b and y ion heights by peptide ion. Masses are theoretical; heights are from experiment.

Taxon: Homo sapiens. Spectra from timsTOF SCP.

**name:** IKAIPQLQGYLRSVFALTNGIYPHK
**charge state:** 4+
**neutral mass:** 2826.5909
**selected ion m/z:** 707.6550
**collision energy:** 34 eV
#Product m/z | relative abundance | Annotation
284.1717 | 100 | y2
326.2130 | 97 | b6 2+
381.2245 | 44 | y3
557.3062 | 81 | y10 2+
657.3719 | 60 | y5
714.3933 | 72 | y6
828.4363 | 76 | y7
1000.5882 | 70 | b18 2+
1042.5680 | 58 | y9
1089.0969 | 64 | y19 2+

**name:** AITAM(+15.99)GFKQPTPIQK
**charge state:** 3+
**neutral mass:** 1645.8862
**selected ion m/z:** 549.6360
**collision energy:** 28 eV
#Product m/z | relative abundance | Annotation
485.3082 | 87 | y4
531.2761 | 29 | b10 2+
681.3659 | 87 | y12 2+
683.4086 | 100 | y6
731.8898 | 70 | y13 2+
811.4672 | 60 | y7
964.4921 | 25 | b9
1061.5448 | 43 | b10

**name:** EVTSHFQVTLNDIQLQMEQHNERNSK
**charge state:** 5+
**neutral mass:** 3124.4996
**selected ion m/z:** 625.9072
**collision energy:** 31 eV
#Product m/z | relative abundance | Annotation
515.2537 | 21 | b9 2+
636.7911 | 99 | y10 2+
686.3306 | 62 | b12 2+
701.3253 | 90 | b6
747.3744 | 99 | y6
757.3624 | 100 | y12 2+
821.3917 | 72 | y13 2+
829.3839 | 80 | b7
863.4440 | 85 | b15 2+
877.9338 | 52 | y14 2+
992.4687 | 56 | y16 2+
1012.4919 | 43 | y8
1029.5000 | 36 | b9
1272.5750 | 69 | y10